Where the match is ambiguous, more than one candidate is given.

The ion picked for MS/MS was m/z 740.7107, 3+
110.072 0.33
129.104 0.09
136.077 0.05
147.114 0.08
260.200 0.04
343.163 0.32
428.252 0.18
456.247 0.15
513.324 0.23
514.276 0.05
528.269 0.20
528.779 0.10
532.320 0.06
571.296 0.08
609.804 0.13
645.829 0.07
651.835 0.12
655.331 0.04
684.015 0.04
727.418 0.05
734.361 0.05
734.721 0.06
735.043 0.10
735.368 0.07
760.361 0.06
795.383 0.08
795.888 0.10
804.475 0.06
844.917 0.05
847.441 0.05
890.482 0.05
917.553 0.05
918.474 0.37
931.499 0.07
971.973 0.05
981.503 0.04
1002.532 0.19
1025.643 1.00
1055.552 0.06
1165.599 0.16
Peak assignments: {"147.114": "y1", "260.200": "y2", "532.320": "y5", "931.499": "y9", "1002.532": "y10", "1165.599": "y11", "651.835": "y12++", "571.296": "b5", "734.361": "b6", "847.441": "b7", "918.474": "b8", "1055.552": "b9", "528.269": "b9++", "609.804": "b10++", "795.383": "b14++", "844.917": "b15++", "129.104": "y1-H2O", "735.368": "y14-NH3++", "971.973": "b18-H2O++", "890.482": "a8", "734.721": "parent-H2O+++", "735.043": "parent-NH3+++", "110.072": "immonium H", "136.077": "immonium Y", "795.888": "b14++ 13C"}
Proposed peptides:
#1 GRIEDYLAHYADNAVQGSLK (firm, 99%)
Mods: none
Molecular formula: C97H150N28O32
Mass error: +5.9 ppm
Backbone bonds with an ion: 11 of 19
Protein match: L,D-TPase catalytic domain-containing protein (C3Y92_19920, A0A4V0YRD1)

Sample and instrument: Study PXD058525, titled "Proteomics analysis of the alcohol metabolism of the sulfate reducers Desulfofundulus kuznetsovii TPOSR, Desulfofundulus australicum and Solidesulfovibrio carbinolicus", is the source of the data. Experimental condition: material: cells; genotype: wild type; treatment: electron donor: ethanol; dose: 20 mM; medium: sulfate basal medium with cobalt and vitamin B12; time: mid-exponential phase. Enzyme: trypsin. For these measurements the instrument was Orbitrap Exploris 480 and fragmentation was done by HCD.